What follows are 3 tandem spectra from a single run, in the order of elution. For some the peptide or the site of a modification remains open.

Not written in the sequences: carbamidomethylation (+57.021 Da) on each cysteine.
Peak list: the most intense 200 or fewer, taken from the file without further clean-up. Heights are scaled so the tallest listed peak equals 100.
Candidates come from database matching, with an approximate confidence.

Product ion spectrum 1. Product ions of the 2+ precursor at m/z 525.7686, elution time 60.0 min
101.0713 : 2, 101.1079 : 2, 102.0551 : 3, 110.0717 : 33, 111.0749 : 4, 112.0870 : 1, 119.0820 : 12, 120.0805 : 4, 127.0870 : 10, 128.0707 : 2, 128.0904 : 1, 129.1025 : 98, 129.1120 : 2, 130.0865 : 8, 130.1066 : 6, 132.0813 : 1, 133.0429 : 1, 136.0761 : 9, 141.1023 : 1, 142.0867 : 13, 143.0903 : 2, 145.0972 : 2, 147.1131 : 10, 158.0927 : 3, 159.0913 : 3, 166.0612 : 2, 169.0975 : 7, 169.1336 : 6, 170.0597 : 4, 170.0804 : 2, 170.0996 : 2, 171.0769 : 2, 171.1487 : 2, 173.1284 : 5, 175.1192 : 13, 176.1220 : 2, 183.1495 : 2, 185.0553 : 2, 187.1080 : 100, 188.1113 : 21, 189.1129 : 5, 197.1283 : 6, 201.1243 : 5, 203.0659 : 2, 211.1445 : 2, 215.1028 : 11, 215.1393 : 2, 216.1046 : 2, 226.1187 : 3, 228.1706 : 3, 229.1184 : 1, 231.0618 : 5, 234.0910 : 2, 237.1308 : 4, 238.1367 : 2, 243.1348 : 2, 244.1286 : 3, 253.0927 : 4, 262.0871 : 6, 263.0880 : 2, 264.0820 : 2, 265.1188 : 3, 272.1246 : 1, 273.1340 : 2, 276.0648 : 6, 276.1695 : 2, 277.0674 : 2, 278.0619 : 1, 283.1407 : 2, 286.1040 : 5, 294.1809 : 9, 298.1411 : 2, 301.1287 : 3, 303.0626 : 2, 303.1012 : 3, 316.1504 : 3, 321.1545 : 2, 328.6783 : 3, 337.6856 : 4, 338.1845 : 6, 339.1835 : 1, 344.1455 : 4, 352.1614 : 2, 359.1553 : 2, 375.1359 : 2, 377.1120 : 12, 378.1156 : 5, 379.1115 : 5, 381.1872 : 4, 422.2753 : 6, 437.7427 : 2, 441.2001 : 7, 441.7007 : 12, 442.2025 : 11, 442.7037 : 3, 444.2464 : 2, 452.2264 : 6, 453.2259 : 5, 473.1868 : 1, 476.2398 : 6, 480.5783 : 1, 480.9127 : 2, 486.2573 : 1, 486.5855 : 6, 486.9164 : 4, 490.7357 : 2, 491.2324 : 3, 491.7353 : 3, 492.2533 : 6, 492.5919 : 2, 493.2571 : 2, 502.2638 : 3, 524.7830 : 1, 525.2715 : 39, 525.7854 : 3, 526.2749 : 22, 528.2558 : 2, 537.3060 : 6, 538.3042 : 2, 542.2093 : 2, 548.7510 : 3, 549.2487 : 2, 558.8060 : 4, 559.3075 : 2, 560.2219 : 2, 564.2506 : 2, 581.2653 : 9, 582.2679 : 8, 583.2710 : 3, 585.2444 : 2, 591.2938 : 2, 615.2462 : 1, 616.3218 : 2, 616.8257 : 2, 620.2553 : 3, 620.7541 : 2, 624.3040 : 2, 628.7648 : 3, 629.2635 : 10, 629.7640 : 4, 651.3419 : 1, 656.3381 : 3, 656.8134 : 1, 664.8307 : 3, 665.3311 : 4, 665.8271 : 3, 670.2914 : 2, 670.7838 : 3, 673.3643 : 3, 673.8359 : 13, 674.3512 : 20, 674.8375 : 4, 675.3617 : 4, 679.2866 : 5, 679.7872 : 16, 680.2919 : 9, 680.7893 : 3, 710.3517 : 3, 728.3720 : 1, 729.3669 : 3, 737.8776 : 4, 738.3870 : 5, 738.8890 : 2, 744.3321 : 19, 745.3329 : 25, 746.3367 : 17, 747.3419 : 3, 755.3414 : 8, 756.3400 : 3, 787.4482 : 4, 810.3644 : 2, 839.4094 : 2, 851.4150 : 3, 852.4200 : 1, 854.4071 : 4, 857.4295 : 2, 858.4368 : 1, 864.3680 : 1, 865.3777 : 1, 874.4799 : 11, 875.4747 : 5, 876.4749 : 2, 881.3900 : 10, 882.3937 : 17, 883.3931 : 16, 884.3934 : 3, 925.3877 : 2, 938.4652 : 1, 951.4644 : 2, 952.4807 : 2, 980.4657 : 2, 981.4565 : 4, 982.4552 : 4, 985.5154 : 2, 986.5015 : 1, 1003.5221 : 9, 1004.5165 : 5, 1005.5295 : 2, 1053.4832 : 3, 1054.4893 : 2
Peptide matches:
1. VPVMDAQYK (probable)
Mods: none; Molecular formula: C47H75N11O14S; Precursor error: +1.0 ppm; Organism: Homo sapiens
Marked peaks: 101.0713 = imm. Q, 101.1079 = imm. K, 129.1025 = y1-H2O+, 130.0865 = y1-NH3+, 130.1066 = y1-H2O+ isotope, 136.0761 = imm. Y, 147.1131 = y1+, 169.1336 = a2+, 197.1283 = b2+, 476.2398 = y8++, 492.2533 = y4-NH3+, 493.2571 = y4-NH3+ isotope, 624.3040 = y5+, 755.3414 = y6+, 756.3400 = y6+ isotope, 854.4071 = y7+, 951.4644 = y8+
Another precursor seems to contribute: DVTCDVHYENYR/3 at m/z 524.23, with 175.1192 = y1+, 215.1028 = b2+, 316.1504 = b3+, 338.1845 = y2+, 452.2264 = y3+, 581.2653 = y4+, 744.3321 = y5+, 881.3900 = y6+, 980.4657 = y7+

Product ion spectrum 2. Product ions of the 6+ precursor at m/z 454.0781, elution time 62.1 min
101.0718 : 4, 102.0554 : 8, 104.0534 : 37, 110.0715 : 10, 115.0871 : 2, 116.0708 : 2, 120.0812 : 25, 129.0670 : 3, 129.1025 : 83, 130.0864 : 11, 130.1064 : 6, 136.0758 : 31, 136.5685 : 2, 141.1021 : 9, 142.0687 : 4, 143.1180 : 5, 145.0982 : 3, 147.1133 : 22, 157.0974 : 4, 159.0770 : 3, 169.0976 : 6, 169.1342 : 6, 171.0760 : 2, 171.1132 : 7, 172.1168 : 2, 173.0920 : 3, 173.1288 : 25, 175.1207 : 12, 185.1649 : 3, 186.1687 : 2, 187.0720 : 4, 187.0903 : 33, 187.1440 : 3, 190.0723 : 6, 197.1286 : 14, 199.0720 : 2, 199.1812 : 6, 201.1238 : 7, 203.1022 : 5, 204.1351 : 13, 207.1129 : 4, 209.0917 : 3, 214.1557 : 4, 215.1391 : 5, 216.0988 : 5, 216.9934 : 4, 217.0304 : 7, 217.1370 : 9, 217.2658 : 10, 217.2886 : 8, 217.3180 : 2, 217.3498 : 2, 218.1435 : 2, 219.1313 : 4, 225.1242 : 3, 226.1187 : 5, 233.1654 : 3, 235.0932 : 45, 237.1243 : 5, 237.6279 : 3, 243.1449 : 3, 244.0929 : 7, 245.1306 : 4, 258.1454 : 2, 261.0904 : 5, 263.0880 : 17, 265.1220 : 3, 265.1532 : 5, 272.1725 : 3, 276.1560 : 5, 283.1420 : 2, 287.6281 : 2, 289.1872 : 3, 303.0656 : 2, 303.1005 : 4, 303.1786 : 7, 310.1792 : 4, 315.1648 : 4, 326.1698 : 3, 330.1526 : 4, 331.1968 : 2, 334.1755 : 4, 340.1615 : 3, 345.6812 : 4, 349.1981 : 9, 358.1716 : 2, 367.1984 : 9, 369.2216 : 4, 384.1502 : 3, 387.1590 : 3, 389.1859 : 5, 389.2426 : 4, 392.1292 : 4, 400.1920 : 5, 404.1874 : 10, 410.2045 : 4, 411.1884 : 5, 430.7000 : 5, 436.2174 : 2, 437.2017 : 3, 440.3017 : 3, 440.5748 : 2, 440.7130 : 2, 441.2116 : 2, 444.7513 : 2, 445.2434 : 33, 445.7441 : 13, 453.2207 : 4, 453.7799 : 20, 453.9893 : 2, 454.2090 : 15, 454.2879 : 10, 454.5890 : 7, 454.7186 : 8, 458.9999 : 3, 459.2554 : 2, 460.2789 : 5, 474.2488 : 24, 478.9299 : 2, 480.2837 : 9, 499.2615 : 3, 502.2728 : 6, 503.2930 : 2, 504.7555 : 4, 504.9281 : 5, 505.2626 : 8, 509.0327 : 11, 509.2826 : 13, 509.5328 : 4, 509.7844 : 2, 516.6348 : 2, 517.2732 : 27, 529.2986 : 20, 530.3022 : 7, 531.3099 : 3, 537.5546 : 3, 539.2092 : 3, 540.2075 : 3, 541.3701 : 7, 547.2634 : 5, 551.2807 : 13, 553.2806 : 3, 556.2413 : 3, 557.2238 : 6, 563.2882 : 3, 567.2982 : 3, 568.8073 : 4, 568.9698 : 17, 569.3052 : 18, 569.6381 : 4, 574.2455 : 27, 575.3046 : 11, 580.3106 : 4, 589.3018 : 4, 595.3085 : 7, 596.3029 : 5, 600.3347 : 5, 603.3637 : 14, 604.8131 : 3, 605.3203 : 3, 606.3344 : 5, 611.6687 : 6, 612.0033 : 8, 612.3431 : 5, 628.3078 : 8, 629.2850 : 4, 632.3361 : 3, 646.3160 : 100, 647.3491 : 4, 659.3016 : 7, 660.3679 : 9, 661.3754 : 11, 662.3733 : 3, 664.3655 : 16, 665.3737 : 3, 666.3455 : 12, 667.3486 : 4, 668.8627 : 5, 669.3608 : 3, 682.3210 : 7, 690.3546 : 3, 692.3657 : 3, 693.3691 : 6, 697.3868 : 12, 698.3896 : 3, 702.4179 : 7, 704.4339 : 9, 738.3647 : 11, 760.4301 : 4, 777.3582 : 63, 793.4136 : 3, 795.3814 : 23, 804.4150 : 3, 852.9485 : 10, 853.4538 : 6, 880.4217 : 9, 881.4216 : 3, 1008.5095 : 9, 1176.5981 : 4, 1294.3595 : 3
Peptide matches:
1. NKDTDISIKPEGVREPDKPAPVEGK (probable)
Mods: none; Molecular formula: C117H195N33O41; Precursor error: +2.2 ppm; Organism: Homo sapiens
Marked peaks: 102.0554 = imm. E, 129.1025 = y1-H2O+, 130.0864 = y1-NH3+, 130.1064 = y1-H2O+ isotope, 147.1133 = y1+, 171.0760 = b3-NH3++, 204.1351 = y2+, 226.1187 = b2-NH3+, 243.1449 = b2+, 265.1532 = y5++, 287.6281 = b5++, 315.1648 = y3-H2O+, 340.1615 = b3-H2O+, 349.1981 = y7++, 358.1716 = b3+, 441.2116 = b4-H2O+, 529.2986 = y5+, 530.3022 = y5+ isotope, 531.3099 = y5+ 2nd isotope, 556.2413 = b5-H2O+, 557.2238 = b5-NH3+, 568.9698 = y16+++, 569.3052 = y16+++ isotope, 569.6381 = y16+++ 2nd isotope, 574.2455 = b5+, 600.3347 = y6+, 611.6687 = y17+++, 612.0033 = y17+++ isotope, 612.3431 = y17+++ 2nd isotope, 690.3546 = b13-H2O++, 697.3868 = y7+, 698.3896 = y7+ isotope, 804.4150 = y15++, 852.9485 = y16++, 853.4538 = y16++ isotope

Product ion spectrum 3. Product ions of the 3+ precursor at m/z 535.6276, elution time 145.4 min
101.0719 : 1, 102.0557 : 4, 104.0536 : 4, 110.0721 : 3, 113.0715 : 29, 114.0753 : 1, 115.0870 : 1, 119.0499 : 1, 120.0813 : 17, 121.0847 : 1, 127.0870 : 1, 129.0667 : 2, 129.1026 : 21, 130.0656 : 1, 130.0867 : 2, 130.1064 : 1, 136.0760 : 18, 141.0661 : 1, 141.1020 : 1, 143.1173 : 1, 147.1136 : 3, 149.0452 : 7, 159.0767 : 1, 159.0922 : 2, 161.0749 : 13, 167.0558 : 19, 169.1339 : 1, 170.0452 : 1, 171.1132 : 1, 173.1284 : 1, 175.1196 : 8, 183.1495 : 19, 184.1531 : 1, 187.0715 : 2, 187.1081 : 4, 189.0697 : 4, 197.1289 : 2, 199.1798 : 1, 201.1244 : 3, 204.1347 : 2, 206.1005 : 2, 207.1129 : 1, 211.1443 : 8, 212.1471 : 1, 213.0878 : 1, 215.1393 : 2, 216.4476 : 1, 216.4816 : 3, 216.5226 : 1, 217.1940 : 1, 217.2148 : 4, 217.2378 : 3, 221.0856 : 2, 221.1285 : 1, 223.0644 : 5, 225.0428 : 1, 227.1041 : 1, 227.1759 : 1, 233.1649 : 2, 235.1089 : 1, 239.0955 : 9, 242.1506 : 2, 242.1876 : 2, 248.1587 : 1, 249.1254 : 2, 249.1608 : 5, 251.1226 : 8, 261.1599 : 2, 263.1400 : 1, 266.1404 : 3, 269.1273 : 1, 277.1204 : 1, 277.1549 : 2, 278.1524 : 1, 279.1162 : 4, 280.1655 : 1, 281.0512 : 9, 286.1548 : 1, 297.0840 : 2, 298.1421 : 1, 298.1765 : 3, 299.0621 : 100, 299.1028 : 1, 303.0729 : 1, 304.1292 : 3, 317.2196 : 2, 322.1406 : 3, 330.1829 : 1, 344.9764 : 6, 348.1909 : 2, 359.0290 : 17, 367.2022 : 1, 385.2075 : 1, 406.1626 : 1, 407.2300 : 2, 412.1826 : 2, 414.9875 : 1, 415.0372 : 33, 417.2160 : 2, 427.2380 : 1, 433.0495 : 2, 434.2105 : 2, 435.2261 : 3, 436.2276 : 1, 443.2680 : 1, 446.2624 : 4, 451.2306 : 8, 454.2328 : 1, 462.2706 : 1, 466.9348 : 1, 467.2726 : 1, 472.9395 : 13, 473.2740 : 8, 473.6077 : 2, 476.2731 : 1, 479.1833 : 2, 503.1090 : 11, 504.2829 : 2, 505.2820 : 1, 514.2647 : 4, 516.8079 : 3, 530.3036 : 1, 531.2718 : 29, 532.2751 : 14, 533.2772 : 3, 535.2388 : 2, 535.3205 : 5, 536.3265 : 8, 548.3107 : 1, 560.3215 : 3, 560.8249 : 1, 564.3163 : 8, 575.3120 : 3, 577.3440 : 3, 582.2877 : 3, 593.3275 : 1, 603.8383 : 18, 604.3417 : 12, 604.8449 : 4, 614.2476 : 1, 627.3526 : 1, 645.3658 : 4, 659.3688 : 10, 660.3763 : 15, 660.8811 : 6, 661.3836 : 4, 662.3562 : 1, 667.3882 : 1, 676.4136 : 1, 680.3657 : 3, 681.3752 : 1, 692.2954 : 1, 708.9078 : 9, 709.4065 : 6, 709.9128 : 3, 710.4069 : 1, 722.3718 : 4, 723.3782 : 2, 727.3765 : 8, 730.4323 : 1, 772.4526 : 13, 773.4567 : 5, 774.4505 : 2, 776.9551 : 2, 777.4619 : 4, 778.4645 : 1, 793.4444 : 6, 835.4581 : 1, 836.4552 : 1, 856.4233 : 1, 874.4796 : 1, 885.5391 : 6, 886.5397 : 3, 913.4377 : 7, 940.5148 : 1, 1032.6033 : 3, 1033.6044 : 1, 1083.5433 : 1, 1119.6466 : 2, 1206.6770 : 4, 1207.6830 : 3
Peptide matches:
1. GMPLSSFILKPMQR (favoured)
2. GMPLSSFLLKPMQR (outside chance)
The I/L forms fit the peaks equally well.
Marked peaks for the leading candidate: 101.0719 = imm. Q, 104.0536 = imm. M, 120.0813 = imm. F, 121.0847 = imm. F isotope, 161.0749 = a2+, 175.1196 = y1+, 189.0697 = b2+, 266.1404 = y4++, 280.1655 = internal PLS-H2O, 286.1548 = y2-NH3+, 298.1765 = internal PLS, 304.1292 = internal SSF-H2O, 322.1406 = internal SSF, 330.1829 = y5++, 348.1909 = internal SFI, 385.2075 = internal PLSS, 435.2261 = internal LSSF, 436.2276 = internal LSSF isotope, 443.2680 = y7++, 472.9395 = y12+++, 473.2740 = y12+++ isotope, 473.6077 = y12+++ 2nd isotope, 516.8079 = y8++, 531.2718 = y4+, 532.2751 = internal PLSSF, 533.2772 = internal PLSSF isotope, 560.3215 = y9++, 560.8249 = y9++ isotope, 603.8383 = y10++, 604.3417 = y10++ isotope, 604.8449 = y10++ 2nd isotope, 645.3658 = internal PLSSFI, 659.3688 = y5+, 660.3763 = y11++, 660.8811 = y11++ isotope, 661.3836 = y11++ 2nd isotope, 708.9078 = y12++, 709.4065 = y12++ isotope, 709.9128 = y12++ 2nd isotope, 772.4526 = y6+, 773.4567 = y6+ isotope, 885.5391 = y7+, 886.5397 = y7+ isotope, 1032.6033 = y8+, 1033.6044 = y8+ isotope, 1119.6466 = y9+, 1206.6770 = y10+, 1207.6830 = y10+ isotope
Another precursor seems to contribute: LGGPEAGLGEYLFER/3 at m/z 536.61, with 171.1132 = b2+, 451.2306 = y3+, 454.2328 = b5+, 564.3163 = y4+, 582.2877 = b7+, 727.3765 = y5+, 856.4233 = y6+, 1083.5433 = y9+

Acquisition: The sample originates from Homo sapiens. Sample details: material: brain tissue; clinical group: idiopathic Parkinson's disease. The peptides result from digestion with trypsin. MS instrument: Q Exactive HF | fragmentation: HCD.